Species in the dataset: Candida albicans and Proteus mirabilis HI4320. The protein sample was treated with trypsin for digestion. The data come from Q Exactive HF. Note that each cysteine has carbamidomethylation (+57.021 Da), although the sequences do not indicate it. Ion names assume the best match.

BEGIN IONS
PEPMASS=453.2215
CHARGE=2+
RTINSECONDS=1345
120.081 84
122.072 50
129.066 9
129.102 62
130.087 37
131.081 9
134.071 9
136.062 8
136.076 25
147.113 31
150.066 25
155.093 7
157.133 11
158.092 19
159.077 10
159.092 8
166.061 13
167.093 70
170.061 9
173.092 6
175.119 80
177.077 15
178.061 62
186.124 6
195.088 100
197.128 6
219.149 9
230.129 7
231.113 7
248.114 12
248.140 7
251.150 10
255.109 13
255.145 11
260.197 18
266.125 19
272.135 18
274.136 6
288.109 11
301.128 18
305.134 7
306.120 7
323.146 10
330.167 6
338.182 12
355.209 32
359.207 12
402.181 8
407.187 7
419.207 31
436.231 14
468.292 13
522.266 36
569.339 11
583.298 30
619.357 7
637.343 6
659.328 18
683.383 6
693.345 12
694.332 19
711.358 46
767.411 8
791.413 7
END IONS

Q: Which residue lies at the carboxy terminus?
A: Arginine, R.

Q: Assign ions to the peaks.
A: 175.119 = y1 +R | 436.231 = y3 +FN | 583.298 = y4 +F | 711.358 = y5 +Q | 195.088 = b2 +GH | 323.146 = b3 +Q | 158.092 = y1-NH3 | 272.135 = y2-NH3 | 419.207 = y3-NH3 | 694.332 = y5-NH3 | 177.077 = b2-H2O | 305.134 = b3-H2O | 306.120 = b3-NH3 | 167.093 = a2 | 266.125 = internal-HQ | 120.081 = immonium F

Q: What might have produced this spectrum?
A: GHQFFNR
How sure: 99%

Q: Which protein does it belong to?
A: Membrane protein (PMI3534, B4EWC7, Proteus mirabilis), residues 106 to 112.

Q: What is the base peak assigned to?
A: m/z 195.088 corresponds to b2, i.e. the first 2 residues (GH), charge 1+.

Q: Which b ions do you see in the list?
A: b2 and b3.